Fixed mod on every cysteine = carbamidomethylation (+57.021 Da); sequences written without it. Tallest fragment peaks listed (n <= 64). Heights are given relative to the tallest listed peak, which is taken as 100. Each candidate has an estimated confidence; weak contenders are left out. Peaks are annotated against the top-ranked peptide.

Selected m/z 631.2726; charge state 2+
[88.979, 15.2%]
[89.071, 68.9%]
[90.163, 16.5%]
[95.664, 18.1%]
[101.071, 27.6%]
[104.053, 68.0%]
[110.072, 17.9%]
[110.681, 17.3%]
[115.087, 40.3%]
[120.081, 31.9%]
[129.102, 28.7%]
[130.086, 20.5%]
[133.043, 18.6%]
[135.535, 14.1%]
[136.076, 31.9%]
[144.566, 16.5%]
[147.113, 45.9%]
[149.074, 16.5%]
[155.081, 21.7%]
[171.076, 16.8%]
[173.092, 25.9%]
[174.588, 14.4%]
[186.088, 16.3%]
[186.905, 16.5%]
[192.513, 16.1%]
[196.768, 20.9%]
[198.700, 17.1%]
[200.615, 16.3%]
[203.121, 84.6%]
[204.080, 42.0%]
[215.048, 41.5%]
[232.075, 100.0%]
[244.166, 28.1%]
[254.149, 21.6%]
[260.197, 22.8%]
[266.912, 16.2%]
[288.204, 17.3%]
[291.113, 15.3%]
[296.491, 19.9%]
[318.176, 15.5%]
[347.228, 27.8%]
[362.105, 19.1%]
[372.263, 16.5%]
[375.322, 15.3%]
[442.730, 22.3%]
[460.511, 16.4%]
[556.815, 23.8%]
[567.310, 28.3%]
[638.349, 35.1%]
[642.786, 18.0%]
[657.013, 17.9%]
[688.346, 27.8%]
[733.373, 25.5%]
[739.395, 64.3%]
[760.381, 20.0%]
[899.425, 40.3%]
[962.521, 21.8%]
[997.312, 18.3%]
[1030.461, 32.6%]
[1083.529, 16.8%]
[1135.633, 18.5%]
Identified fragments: 104.053 = Imm-M; 129.102 = y1-H2O; 130.086 = y1-NH3; 133.043 = Imm-C(cam); 136.076 = Imm-Y; 147.113 = y1; 204.080 = a2; 232.075 = b2; 260.197 = y2; 347.228 = y3; 567.310 = y5; 638.349 = y6; 739.395 = y7; 899.425 = y8; 1030.461 = y9
Sequence: ACMCTAGYSLK
Conf.: very strong, 99%
Modifications: only the fixed ones
Chemical formula: C51H84N14O17S3
Monoisotopic mass: 1260.5301 Da
Matched intensity: 37%
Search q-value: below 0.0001
Source protein: Low density lipoprotein receptor-related protein 1Ab (LOC127376798, A0A8C4EJQ8)
Observed mass: 1260.531 Da
Order taken from the database: A1-C2, G7-Y8

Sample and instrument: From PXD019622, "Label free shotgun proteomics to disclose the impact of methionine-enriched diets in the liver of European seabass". Material from Dicentrarchus labrax was analysed. The digest was prepared with trypsin. The instrument in this experiment was Q Exactive.